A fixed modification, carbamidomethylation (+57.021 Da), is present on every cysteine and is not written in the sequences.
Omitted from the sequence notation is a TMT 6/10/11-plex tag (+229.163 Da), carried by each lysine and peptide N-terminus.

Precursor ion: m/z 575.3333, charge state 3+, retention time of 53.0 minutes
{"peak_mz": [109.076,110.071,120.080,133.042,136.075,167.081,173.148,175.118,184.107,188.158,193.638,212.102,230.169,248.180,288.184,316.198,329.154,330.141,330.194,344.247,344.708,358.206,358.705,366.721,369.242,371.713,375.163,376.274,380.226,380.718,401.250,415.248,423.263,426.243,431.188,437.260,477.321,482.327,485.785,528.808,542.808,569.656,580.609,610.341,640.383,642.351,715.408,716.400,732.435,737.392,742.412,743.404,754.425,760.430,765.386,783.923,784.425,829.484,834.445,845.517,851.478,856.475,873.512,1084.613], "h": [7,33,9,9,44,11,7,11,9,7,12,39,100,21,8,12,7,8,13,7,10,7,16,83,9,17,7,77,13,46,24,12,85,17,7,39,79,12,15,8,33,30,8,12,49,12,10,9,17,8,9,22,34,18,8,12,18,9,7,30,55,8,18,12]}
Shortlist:
1. RLCTLPNYTK (99%)
Mods: only the fixed ones
Elemental formula: C71[13C]8H132N18[15N]2O20S
Precursor mass error: -4.4 ppm
Matched intensity: 63%
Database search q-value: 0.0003
Source protein: Structural maintenance of chromosomes flexible hinge domain-containing protein 1 (Smchd1, Q6P5D8)
Residues: 1709-1718
Taxon: Mus musculus
Annotation:
immonium C(cam): 133.042
immonium Y: 136.075
internal PN-CO: 184.107
b1++: 193.638
internal PN: 212.102
cleaved tag: 230.169
b3++: 330.194
b4-H2O++: 371.713
internal PNY: 375.163
y1: 376.274
b4++: 380.718
y5++: 426.243
b5++: 437.260
y2: 477.321
b2-NH3: 482.327
b6++: 485.785
b7++: 542.808
precursor-NH3+++: 569.656
y3: 640.383
b3-NH3: 642.351
a4: 732.435
y4-NH3: 737.392
b4-H2O: 742.412
b4-NH3: 743.404
y4: 754.425
b4: 760.430
y5-NH3: 834.445
a5: 845.517
y5: 851.478
b5: 873.512
b7: 1084.613

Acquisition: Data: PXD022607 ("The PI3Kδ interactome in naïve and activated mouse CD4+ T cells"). Taxonomy: Mus musculus. Affinity purification of biotin-tagged PI3K p110δ from primary mouse CD4+ T cells, compared with control purifications from BirA-only mice, identifies the p110δ interactome. Purifications from unstimulated and TCR-stimulated cells were compared, and the interactome of naïve CD4+ T cells was compared with that of IL-2-expanded T cell blasts. Three independent experiments were TMT10plex-labelled and pooled. Enzymatic digestion was performed using trypsin. The measurements used Q Exactive Plus as the mass spectrometer and HCD for fragmentation.